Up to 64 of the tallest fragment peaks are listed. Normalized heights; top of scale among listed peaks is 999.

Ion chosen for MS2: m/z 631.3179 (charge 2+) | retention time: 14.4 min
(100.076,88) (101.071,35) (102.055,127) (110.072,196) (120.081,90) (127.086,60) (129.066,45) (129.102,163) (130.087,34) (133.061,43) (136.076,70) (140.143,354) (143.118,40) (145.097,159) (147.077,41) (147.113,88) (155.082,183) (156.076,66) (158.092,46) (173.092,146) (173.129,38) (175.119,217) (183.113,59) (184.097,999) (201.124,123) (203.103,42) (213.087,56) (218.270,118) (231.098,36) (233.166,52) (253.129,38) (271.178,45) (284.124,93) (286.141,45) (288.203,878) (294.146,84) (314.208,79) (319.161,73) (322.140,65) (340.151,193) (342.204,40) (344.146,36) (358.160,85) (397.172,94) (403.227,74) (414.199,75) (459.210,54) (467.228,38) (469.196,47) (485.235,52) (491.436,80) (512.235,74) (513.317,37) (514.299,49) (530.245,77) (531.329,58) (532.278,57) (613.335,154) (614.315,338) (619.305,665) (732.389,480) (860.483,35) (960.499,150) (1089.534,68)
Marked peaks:
175.119  y(1) +R
288.203  y(2) +L
403.227  y(3) +D
619.305  y(5) +SE
732.389  y(6) +I
960.499  y(7) +K[Succinyl]
1089.534  y(8) +E
173.092  b(2) +AT
530.245  b(4) +EK[Succinyl]
158.092  y(1)-17
271.178  y(2)-17
155.082  b(2)-18
284.124  b(3)-18
512.235  b(4)-18
145.097  a(2)
173.129  int IS-28
183.113  int IS-18
201.124  int IS
203.103  int TE-28
213.087  int TE-18
231.098  int TE
314.208  int K[Succinyl]I-28
340.151  int EK[Succinyl]-18
342.204  int K[Succinyl]I
358.160  int EK[Succinyl]
459.210  int TEK[Succinyl]
102.055  immonium E
Ranking:
1. ATEK[Succinyl]ISEDLR, 99%
Molecular formula: C52H88N14O22 | Matched intensity: 51% | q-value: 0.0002 | Protein: ATPase family AAA domain-containing protein 3A (Atad3a, Q925I1) | Protein's organism: Mus musculus | Order not fixed by the main ion series: A1-T2, S6-E7

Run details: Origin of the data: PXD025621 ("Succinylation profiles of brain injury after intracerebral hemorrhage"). Origin (species): Mus musculus. Sample conditions: strain: C57BL/6; material: brain tissue; treatment: sham (saline injection); time: 3 days after surgery; extract: succinyllysine-enriched peptides. The sample was digested using trypsin. Instrument: Q Exactive HF (fragmentation by HCD).